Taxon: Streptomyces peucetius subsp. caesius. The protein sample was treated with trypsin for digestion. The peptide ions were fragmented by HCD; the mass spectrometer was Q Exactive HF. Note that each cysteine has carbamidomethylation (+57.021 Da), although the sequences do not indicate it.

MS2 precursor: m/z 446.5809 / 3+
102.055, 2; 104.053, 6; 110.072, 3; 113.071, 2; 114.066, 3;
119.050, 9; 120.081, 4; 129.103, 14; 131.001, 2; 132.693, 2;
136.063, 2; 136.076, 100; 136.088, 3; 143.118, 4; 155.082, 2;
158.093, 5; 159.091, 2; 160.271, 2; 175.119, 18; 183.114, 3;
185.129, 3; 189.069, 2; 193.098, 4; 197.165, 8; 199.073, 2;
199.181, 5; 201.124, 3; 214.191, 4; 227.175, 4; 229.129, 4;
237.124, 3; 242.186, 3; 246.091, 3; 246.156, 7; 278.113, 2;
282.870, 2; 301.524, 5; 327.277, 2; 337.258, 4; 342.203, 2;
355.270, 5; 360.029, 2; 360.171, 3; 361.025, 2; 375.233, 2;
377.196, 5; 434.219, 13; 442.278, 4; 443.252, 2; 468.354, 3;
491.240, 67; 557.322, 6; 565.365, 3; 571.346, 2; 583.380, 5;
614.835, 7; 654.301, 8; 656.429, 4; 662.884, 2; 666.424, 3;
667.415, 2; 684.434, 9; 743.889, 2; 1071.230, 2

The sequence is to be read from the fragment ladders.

With a charge of 3+, the precursor at m/z 446.5809 amounts to 1336.721 Da as a neutral molecule.

For the y series, read from the C-terminus and start from water plus a proton (19.018):
y1 175.119: +156.101 = R
y2 246.156: +71.037 = A
y3 377.196: +131.040 = M
y4 434.219: +57.023 = G
y5 491.240: +57.021 = G
y6 654.301: +163.061 = Y
Remaining mass between the last y ion and MH+: 683.43 = a gap that this step does not resolve

b ions, from the N-terminus, starting at a proton (1.007):
b2 242.186: +241.179 = perhaps K + L/I (order unknown)
b3 355.270: +113.084 = L/I
b4 468.354: +113.084 = L/I
b5 583.380: +115.026 = D
b6 684.434: +101.054 = T

These steps get as far as [241.179 Da]LLDTYGGMAR, leaving the gaps open. I and L are not distinguished.

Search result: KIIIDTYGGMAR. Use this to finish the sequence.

- KI: calculated 241.179, observed 241.179
Total: 1336.717 Da calculated, 1336.721 Da from the precursor.

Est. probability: 99%
Identified fragments: 104.053 [immonium M], 136.076 [immonium Y], 158.093 [y1-NH3], 175.119 [y1], 189.069 [int GM], 199.181 [int II-CO], 214.191 [a2], 227.175 [int II], 229.129 [y2-NH3], 242.186 [b2], 246.091 [int GGM], 246.156 [y2], 278.113 [int YGG], 327.277 [a3], 337.258 [b3-H2O], 342.203 [int IID], 355.270 [b3], 360.171 [y3-NH3], 377.196 [y3], 434.219 [y4], 443.252 [int IIDT], 468.354 [b4], 491.240 [y5], 565.365 [b5-H2O], 583.380 [b5], 654.301 [y6], 656.429 [a6], 666.424 [b6-H2O], 684.434 [b6]